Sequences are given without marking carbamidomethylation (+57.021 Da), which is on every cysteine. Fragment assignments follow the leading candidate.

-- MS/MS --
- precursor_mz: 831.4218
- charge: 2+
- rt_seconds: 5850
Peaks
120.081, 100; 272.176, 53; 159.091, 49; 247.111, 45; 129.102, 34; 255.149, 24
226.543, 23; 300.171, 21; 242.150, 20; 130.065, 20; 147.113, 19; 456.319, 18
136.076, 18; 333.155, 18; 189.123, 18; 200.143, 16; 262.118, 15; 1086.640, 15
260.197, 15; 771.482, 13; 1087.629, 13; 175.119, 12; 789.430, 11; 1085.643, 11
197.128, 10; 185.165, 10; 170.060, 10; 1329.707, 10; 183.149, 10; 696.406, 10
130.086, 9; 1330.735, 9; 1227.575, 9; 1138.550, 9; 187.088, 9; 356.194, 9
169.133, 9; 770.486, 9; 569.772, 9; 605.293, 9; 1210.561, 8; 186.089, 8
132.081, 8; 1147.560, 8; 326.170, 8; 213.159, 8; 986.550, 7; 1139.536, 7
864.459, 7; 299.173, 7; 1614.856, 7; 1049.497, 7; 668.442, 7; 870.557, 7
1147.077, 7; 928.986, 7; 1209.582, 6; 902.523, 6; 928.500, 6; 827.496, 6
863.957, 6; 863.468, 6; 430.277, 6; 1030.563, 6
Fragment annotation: 189.12: y2, 242.15: b2, 356.19: b3, 696.41: b6, 1227.58: b11, 1138.55: b10-H2O, 1139.54: b10-NH3, 1209.58: b11-H2O, 1210.56: b11-NH3, 120.08: immonium F
Leading candidate: IQNLNIDDETAFVIG, moderate
Measured neutral mass: 1660.829 Da

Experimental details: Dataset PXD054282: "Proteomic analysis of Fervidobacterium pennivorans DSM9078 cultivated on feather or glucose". Source species: Fervidobacterium pennivorans DSM 9078. Conditions of this sample: strain: DSM 9078; genome: CP003260. The digestion used trypsin. Instrument | Orbitrap Exploris 480.